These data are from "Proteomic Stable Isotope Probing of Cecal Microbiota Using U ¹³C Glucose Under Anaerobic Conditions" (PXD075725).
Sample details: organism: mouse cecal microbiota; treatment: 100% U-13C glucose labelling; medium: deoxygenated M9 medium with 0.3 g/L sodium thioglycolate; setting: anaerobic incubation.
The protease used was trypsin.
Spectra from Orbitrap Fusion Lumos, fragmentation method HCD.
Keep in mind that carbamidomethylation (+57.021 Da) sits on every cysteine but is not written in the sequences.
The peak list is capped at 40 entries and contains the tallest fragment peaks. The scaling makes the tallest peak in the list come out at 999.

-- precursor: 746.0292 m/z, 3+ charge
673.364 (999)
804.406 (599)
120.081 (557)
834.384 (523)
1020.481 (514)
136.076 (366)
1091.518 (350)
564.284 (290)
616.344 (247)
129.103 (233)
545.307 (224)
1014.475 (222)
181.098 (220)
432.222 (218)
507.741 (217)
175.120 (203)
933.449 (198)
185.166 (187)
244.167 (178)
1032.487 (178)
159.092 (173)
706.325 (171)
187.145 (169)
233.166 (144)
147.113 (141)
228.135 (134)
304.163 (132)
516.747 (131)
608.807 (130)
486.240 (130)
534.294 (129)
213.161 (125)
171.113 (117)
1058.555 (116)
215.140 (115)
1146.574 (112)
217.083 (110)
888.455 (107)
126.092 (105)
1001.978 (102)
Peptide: MPSAVGYQPTLASEMGALQER
Probability: 0.98
Molecular formula: C95H154N26O32S2
Calculated mass: 2235.0664 Da
Precursor mass error: -0.3 ppm
Bond coverage: 14 of 20
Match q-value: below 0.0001
Observed mass: 2235.066 Da
Residues the ladder does not order: M1-V5, G6-Y7, P9-T10
Ion assignments:
673.364 (999) "y6"
804.406 (599) "y7"
120.081 (557) "unassigned"
834.384 (523) "b8"
1020.481 (514) "y9"
136.076 (366) "immonium Y"
1091.518 (350) "y10"
564.284 (290) "unassigned"
616.344 (247) "y5"
129.103 (233) "unassigned"
545.307 (224) "y4"
1014.475 (222) "b10-H2O"
181.098 (220) "unassigned"
432.222 (218) "y3"
507.741 (217) "unassigned"
175.120 (203) "y1"
933.449 (198) "y8"
185.166 (187) "unassigned"
244.167 (178) "unassigned"
1032.487 (178) "b10"
159.092 (173) "unassigned"
706.325 (171) "b7"
187.145 (169) "int TL-CO"
233.166 (144) "unassigned"
147.113 (141) "unassigned"
228.135 (134) "int AVG"
304.163 (132) "y2"
516.747 (131) "unassigned"
608.807 (130) "unassigned"
486.240 (130) "b5"
534.294 (129) "unassigned"
213.161 (125) "unassigned"
171.113 (117) "int AV"
1058.555 (116) "unassigned"
215.140 (115) "int TL"
1146.574 (112) "unassigned"
217.083 (110) "int SE"
888.455 (107) "unassigned"
126.092 (105) "unassigned"
1001.978 (102) "unassigned"